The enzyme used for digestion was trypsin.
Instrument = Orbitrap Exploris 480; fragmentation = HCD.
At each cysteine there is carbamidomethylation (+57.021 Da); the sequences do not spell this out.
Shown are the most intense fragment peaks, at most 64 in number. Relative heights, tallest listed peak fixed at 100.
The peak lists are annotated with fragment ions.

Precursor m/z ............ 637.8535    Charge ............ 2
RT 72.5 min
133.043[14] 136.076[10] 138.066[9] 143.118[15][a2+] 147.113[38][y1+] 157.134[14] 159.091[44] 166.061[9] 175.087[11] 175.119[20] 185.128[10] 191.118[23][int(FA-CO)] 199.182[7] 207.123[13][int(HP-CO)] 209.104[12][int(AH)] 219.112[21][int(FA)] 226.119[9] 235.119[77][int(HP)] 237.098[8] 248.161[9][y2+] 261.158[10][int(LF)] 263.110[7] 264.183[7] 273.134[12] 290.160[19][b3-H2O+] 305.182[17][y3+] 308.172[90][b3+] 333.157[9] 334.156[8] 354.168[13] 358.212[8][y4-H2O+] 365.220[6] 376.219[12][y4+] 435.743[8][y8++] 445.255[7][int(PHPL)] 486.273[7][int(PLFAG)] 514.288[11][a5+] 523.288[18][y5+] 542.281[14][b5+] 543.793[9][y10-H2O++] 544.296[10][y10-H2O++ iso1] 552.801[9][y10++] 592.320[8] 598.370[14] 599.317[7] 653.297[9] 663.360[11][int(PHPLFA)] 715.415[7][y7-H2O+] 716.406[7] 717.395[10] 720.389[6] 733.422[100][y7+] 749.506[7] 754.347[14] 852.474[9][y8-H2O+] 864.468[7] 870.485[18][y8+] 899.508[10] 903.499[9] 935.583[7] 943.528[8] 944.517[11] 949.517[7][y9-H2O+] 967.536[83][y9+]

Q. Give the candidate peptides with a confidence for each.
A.
  VAHPHPLFAGTK (secure, 99%)

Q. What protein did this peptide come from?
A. Hydrolase of the alpha/beta superfamily (Rmet_0226, Q1LRW4), residues 35 to 46.

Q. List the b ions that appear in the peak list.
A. b3 and b5.

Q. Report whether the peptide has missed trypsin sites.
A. It has none.

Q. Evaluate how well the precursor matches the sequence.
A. Theoretical m/z = 637.8538, thus error = -0.5 ppm.